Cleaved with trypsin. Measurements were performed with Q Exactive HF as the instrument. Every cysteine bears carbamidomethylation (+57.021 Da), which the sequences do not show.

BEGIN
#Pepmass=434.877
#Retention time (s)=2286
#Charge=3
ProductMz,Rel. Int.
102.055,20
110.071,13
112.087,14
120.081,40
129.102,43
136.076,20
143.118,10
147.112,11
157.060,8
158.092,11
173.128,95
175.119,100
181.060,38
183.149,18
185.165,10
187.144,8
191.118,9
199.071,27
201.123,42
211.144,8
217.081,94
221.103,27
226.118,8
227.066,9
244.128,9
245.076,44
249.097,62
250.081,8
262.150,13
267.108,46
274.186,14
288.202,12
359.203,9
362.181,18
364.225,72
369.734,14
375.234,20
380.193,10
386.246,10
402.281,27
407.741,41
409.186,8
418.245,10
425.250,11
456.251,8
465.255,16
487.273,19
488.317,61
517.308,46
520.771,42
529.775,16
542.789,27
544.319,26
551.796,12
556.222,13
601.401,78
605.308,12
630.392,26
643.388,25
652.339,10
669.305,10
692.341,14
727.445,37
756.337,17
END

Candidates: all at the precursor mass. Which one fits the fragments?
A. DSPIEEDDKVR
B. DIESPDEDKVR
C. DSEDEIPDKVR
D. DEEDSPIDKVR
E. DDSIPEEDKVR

DEEDSPIDKVR (D). b and y ions with a match: 4 for A, 4 for B, 6 for C, 11 for D and 4 for E.

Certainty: very high
Peaks accounted for:
ion	m/z
immonium E	102.06
immonium R-NH3	112.09
y1-NH3	158.09
y1	175.12
a2	217.08
b2-H2O	227.07
b2	245.08
y2	274.19
y6²⁺	364.23
y3	402.28
y7²⁺	407.74
y8-H2O²⁺	456.25
y8²⁺	465.26
y4	517.31
y9-H2O²⁺	520.77
y9²⁺	529.78
y5	630.39
y6	727.45